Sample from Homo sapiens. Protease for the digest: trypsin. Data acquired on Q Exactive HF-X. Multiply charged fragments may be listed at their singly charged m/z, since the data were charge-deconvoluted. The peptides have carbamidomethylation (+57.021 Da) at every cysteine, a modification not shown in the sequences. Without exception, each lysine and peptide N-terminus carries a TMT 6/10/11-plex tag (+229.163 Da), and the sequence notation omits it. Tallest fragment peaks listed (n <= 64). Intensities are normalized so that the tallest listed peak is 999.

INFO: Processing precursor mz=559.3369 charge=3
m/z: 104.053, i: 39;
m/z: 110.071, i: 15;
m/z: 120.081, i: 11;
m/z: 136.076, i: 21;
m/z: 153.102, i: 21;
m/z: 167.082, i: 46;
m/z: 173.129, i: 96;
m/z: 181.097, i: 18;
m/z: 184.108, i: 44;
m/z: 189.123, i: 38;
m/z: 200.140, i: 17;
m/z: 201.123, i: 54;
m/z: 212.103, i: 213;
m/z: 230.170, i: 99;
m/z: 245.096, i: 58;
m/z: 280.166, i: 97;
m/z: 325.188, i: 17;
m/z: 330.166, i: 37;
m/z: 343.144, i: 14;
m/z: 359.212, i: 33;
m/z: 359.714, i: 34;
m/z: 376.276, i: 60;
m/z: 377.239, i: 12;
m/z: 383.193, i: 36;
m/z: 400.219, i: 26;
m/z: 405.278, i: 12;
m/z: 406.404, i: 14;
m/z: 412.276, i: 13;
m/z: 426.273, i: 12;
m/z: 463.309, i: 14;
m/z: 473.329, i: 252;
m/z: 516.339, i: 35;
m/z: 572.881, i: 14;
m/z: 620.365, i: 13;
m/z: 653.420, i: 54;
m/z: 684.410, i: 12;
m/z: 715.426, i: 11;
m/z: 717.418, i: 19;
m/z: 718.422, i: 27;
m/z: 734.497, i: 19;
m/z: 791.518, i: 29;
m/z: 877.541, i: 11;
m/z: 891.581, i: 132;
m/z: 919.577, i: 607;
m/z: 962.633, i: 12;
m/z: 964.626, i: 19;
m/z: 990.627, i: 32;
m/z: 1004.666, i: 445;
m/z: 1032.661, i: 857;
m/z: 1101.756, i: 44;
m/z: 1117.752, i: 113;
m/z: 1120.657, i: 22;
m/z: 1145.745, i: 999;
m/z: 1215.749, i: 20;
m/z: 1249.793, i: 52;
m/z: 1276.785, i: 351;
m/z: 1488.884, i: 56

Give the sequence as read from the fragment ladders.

Precursor at m/z 559.3369 and 3+, hence neutral mass 1674.989 Da.

b ladder, read from the N-terminal end, beginning with a proton (1.007):
b1 377.239: +376.232 = F with the terminal +229.16
b2 734.497: +357.258 = K(+229.16)
b3 791.518: +57.021 = G
b4 919.577: +128.059 = Q
b5 1032.661: +113.084 = L/I
b6 1145.745: +113.084 = L/I
b7 1276.785: +131.040 = M
From the last b ion to the whole peptide (MH+, less water): 381.20 = residues not identified by this step

Reading, N- to C-terminus: FKGQLLM<gap 381.20> (unresolved stretches are given as masses). L stands for leucine or isoleucine, which have the same mass.

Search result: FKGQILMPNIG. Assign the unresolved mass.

381.20 = PNIG (calculated 381.201)
Peptide mass: 1674.990 Da (calculated).

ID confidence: 99%
Ion assignments: 104.053 = immonium M, 120.081 = immonium F, 184.108 = int. PN-CO, 189.123 = y(2), 212.103 = int. PN, 230.170 = tag ion, 325.188 = int. PNI, 343.144 = int. MPN, 377.239 = b(1), 383.193 = y(4)-NH3, 400.219 = y(4), 734.497 = b(2), 791.518 = b(3), 891.581 = a(4), 919.577 = b(4), 1004.666 = a(5), 1032.661 = b(5), 1117.752 = a(6), 1145.745 = b(6), 1276.785 = b(7)